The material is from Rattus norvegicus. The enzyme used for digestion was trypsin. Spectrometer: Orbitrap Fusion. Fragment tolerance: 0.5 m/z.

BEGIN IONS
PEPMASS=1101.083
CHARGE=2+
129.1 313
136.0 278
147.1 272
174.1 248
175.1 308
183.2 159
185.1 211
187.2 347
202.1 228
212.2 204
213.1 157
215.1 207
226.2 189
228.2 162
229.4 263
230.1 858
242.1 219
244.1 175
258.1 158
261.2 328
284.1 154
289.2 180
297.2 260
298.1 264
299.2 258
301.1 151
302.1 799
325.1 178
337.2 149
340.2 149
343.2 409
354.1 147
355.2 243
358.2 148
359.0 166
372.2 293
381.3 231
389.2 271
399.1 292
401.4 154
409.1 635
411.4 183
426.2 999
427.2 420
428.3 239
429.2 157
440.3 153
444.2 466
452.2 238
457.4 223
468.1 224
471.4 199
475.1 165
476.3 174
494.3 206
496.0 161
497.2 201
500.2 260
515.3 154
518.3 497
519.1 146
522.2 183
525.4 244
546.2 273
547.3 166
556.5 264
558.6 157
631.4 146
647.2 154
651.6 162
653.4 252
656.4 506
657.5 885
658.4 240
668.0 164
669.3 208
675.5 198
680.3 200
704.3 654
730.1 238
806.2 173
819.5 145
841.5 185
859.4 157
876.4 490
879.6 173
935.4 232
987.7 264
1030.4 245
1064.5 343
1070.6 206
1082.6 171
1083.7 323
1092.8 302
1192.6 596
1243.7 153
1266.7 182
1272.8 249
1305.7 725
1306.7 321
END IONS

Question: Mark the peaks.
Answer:
y1 +R: 175.1
y2 +N: 289.2
y4 +KE: 546.2
y5 +E: 675.5
y7 +EM: 935.4
y8 +E: 1064.5
y9 +K: 1192.6
y10 +L: 1305.7
y17++: 987.7
b2 +LN: 228.2
b4 +SG: 372.2
b12: 1266.7
b3-H2O: 297.2
b3-NH3: 298.1
b4-H2O: 354.1
b4-NH3: 355.2
a5: 457.4
y10++ or b7-NH3: 653.4
y10 13C: 1306.7

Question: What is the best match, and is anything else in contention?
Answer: LNSGLGQLILKEEMEKENR, 0.99

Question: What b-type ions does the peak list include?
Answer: b2, b4 and b12.

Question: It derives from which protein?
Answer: Actin-binding LIM protein 1 (Ablim1, A0A8I5Y6A1), residues 721 to 739 (other genes whose proteins hold it: 1).

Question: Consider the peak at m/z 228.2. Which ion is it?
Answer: Assignment for m/z 228.2: b2, i.e. the first 2 residues (LN), charge 1+.